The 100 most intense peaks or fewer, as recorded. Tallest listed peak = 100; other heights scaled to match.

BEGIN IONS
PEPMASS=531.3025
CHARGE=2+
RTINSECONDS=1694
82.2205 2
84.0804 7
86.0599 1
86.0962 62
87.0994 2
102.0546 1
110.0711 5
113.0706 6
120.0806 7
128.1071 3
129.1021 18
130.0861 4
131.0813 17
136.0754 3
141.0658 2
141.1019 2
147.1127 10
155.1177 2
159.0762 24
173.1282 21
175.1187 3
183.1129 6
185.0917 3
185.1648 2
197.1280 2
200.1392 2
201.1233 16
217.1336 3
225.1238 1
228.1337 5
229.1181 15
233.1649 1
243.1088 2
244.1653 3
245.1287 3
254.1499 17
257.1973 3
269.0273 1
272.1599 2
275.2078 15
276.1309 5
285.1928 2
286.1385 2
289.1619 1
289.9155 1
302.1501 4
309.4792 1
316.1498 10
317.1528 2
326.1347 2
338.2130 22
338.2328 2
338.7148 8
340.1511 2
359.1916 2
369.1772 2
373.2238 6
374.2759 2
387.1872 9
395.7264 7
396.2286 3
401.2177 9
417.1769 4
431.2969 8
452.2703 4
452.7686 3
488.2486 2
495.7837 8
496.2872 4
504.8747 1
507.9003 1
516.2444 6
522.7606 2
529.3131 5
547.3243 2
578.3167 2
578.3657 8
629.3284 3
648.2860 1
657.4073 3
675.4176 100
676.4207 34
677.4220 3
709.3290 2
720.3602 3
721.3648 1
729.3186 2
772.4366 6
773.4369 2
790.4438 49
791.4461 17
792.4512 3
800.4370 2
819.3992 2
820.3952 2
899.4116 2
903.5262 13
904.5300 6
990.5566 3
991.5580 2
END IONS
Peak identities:
- y1, 147.1127
- y2, 275.2078
- y3, 374.2759
- y4, 431.2969
- y5, 578.3657
- y6, 675.4176
- y6 2+, 338.2130
- y7, 790.4438
- y7 2+, 395.7264
- y8, 903.5262
- y8 2+, 452.2703
- y9, 990.5566
- y9 2+, 495.7837
- b2, 159.0762
- b3, 272.1599
- b4, 387.1872
- y1-H2O, 129.1021
- y1-NH3, 130.0861
- y2-H2O, 257.1973
- y7-H2O, 772.4366
- b2-H2O, 141.0658
- b3-H2O, 254.1499
- b4-H2O, 369.1772
- a2, 131.0813
- a3, 244.1653
- a4, 359.1916
- int. SI-CO, 173.1282
- int. SI-H2O, 183.1129
- int. SI, 201.1233
- int. PF-CO, 217.1336
- int. ID, 229.1181
- int. PF, 245.1287
- int. GVK, 285.1928
- int. PFG, 302.1501
- int. SID, 316.1498
- int. PFGV, 401.2177
- int. DPFG, 417.1769
- int. PFGVK, 529.3131
- K-NH3 immonium, 84.0804
- L/I immonium, 86.0962
- F immonium, 120.0806
- L/I immonium M+1, 87.0994
- int. SID M+1, 317.1528
- y6 2+ M+1, 338.7148
- y7 2+ M+1, 396.2286
- y8 2+ M+1, 452.7686
- y9 2+ M+1, 496.2872
- y6 M+1, 676.4207
- y6 M+2, 677.4220
- y7-H2O M+1, 773.4369
- y7 M+1, 791.4461
- y7 M+2, 792.4512
- y8 M+1, 904.5300
- y9 M+1, 991.5580
First choice: ASIDPFGVKK [near certain, 99%]
PTMs: none
Theoretical neutral mass: 1060.5917 Da
Precursor error: -1.2 ppm
Explained intensity: 85%
Cleavages seen: 9 of 9
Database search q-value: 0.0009
Measured neutral mass: 1060.590 Da
Order not shown by the fragments: none

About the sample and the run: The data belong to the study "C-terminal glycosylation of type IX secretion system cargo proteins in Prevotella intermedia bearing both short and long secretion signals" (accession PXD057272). Sample source (organism): Prevotella intermedia ATCC 25611 = DSM 20706. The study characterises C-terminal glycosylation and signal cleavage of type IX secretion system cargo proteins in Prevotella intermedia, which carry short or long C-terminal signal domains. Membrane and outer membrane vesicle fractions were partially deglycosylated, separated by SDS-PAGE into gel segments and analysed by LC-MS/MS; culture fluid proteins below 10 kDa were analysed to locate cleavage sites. Sample details: strain: ATCC 25611; medium: brain-heart infusion and tryptic soy broth with hemin, vitamin K and cysteine; time: 24 h growth. Proteolysis: trypsin. Data acquired on Orbitrap Fusion Lumos.